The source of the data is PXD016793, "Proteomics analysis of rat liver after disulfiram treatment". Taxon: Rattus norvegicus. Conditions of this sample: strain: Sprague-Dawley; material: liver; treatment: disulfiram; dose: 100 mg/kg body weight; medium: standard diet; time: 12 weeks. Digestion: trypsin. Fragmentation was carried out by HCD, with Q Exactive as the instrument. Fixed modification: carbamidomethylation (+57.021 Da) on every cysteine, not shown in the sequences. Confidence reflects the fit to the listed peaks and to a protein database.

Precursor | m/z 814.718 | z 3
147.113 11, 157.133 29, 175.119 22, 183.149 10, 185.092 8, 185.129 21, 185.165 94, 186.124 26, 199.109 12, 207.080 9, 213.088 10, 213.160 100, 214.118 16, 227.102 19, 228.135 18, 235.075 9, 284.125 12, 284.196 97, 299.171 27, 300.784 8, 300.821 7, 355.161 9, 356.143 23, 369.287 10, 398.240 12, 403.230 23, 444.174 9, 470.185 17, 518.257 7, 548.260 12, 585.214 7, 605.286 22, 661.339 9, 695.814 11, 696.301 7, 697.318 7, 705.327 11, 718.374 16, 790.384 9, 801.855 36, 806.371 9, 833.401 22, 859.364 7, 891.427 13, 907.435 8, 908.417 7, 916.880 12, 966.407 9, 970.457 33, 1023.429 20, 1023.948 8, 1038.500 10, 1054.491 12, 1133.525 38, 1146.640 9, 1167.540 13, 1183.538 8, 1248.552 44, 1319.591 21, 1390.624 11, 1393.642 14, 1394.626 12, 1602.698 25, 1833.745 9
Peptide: VIAINVDDPDAAN(deam)YHDISDVER
How sure: 99%
Alternatives: none found
Modifications: deamidation on N13
Molecular formula: C104H160N28O40
Monoisotopic mass: 2441.1347 Da
Explained intensity: 74%
Bond coverage: 18 of 21
Organism: Rattus norvegicus
Order not shown by the fragments: V1-I2, P9-D10, V20-E21
Peak assignments: 157.133 = int IA-28, 175.119 = y1, 185.092 = int DP-28, 185.129 = int IA, 185.165 = a2, 186.124 = int NV-28, 213.088 = int DP, 213.160 = b2, 214.118 = int NV, 228.135 = int IN, 284.125 = int PDA, 284.196 = b3, 299.171 = int AIN, 355.161 = int PDAA, 398.240 = int AINV, 403.230 = y3, 444.174 = int NVDD, 470.185 = int PDAAN(deam), 518.257 = y4, 605.286 = y5, 695.814 = y12(2+), 718.374 = y6, 801.855 = y14(2+), 833.401 = y7, 859.364 = y15(2+), 916.880 = y16(2+), 966.407 = y17(2+), 970.457 = y8, 1023.429 = y18(2+), 1133.525 = y9, 1248.552 = y10, 1319.591 = y11, 1390.624 = y12, 1602.698 = y14